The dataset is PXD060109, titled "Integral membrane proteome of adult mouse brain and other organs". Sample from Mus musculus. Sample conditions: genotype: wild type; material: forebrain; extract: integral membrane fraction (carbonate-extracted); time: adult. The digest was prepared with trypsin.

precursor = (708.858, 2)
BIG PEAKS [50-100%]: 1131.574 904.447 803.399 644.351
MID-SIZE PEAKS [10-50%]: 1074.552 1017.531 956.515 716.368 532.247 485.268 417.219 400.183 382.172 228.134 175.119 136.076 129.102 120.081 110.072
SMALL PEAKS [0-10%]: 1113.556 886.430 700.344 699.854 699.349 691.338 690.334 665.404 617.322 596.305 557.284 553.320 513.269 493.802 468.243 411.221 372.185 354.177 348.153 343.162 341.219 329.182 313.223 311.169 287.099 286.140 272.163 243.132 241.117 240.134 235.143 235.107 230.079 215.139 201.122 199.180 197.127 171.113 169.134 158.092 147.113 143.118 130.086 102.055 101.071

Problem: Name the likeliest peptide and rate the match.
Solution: GDIGGLTSALDNQR 99%

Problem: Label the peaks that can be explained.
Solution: 101.071 imm Q, 143.118 int(IG-CO), 158.092 y1-NH3+, 171.113 int(IG), 175.119 y1+, 197.127 int(LT-H2O), 215.139 int(LT), 228.134 int(IGG), 230.079 int(DN), 272.163 int(GLT), 286.140 b3+, 329.182 int(GGLT), 341.219 int(IGGL), 343.162 b4+, 372.185 a5+, 382.172 b5-H2O+, 400.183 b5+, 417.219 y3+, 485.268 a6+, 513.269 b6+, 532.247 y4+, 557.284 y11-H2O++, 596.305 b7-H2O+, 699.854 p-H2O++, 700.344 p-NH3++, 716.368 y6+, 803.399 y7+, 886.430 y8-H2O+, 904.447 y8+, 1017.531 y9+, 1074.552 y10+, 1113.556 y11-H2O+, 1131.574 y11+

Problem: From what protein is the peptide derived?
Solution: Voltage-dependent R-type calcium channel subunit alpha-1E (Cacna1e, Q61290), residues 859 to 872.